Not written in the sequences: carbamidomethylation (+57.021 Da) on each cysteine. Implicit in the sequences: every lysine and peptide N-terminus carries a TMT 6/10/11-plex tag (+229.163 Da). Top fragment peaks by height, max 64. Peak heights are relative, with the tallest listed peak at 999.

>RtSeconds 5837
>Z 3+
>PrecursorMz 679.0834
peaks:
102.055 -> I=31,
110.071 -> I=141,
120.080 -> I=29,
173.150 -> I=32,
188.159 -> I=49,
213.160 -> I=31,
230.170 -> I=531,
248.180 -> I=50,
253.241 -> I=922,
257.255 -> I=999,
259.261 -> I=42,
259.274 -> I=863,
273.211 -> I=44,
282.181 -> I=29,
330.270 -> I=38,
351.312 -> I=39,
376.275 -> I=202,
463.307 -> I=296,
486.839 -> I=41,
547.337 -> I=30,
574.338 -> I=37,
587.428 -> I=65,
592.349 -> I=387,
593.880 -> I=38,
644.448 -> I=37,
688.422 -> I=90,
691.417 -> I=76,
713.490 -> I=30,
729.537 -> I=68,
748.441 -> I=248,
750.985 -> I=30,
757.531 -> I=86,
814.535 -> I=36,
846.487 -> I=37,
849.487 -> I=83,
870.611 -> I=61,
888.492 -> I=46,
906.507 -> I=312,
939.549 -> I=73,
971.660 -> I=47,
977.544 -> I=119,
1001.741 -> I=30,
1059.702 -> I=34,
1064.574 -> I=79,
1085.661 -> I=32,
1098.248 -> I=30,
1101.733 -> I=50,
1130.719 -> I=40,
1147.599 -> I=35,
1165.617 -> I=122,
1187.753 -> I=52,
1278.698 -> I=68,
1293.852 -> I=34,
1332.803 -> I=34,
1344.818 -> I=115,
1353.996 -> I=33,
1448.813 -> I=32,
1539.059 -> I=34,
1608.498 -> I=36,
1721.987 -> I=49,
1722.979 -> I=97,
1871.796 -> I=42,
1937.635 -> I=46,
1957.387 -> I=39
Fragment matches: imm(E) = 102.055, cleaved tag = 230.170, y_1 = 376.275, y_2 = 463.307, y_3-H2O = 574.338, b_1 = 587.428, y_3 = 592.349, b_8++ = 593.880, b_2 = 644.448, y_4 = 691.417, a_3 = 729.537, y_5 = 748.441, b_3 = 757.531, y_6 = 849.487, b_4 = 870.611, y_7-H2O = 888.492, y_7 = 906.507, b_5 = 971.660, y_8 = 977.544, y_9 = 1064.574, y_10 = 1165.617, y_11 = 1278.698, b_10 = 1344.818, y_13 = 1448.813
Rank 1: KGILTSAGTGVESK (prob. 99%)
Explained intensity: 42%
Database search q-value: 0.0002
Protein match: Echinoderm microtubule-associated protein-like 6 (MGAL_10B049191, A0A8B6BJR3)
Location: 1403-1416
Protein's organism: Mytilus galloprovincialis
Order not fixed by the main ion series: none

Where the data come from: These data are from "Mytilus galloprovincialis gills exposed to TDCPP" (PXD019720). The specimen is from Mytilus galloprovincialis. Recorded for this sample: run type: fraction series; material: gills; mixed conditions: control, solvent control (acetone) and TDCPP 10 µg/L at 7 and 28 days; extract: high pH reversed-phase peptide fraction; fraction: fraction 7. The digestion used trypsin. These spectra were measured on LTQ Orbitrap Elite.